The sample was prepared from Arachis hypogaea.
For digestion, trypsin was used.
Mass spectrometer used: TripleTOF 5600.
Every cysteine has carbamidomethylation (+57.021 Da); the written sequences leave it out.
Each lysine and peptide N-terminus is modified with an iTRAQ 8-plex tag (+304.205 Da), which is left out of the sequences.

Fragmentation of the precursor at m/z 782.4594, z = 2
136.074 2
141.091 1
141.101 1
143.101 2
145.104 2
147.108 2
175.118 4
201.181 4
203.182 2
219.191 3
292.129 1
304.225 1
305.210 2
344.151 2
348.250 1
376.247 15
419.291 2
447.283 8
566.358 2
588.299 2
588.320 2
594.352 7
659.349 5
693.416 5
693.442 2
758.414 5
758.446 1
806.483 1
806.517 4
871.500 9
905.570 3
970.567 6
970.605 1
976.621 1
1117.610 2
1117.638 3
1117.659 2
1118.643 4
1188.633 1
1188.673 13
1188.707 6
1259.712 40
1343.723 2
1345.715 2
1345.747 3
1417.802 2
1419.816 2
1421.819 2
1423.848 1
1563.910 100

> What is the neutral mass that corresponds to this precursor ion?
1562.904 Da, found by subtracting 1.00728 from the m/z and multiplying the difference by 2.

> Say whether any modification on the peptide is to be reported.
No, none to report.

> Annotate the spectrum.
175.12 -> y1 | 588.32 -> y6 | 659.35 -> y7 | 758.41 -> y8 | 871.50 -> y9 | 970.57 -> y10 | 1117.64 -> y11 | 1188.67 -> y12 | 376.25 -> b1 | 447.28 -> b2 | 594.35 -> b3 | 693.42 -> b4 | 806.52 -> b5 | 905.57 -> b6 | 976.62 -> b7 | 344.15 -> y3-NH3 | 348.25 -> a1 | 419.29 -> a2 | 566.36 -> a3 | 1563.91 -> precursor | 305.21 -> intact tag

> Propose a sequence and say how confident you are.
{"AAFVLVAGGLGER": "near certain"}

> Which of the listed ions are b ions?
b1, b2, b3, b4, b5, b6 and b7.

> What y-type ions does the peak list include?
y1, y6, y7, y8, y9, y10, y11 and y12.

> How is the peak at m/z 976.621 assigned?
The annotation at m/z 976.621 is b7, which stands for the first 7 residues (AAFVLVA), charge 1+.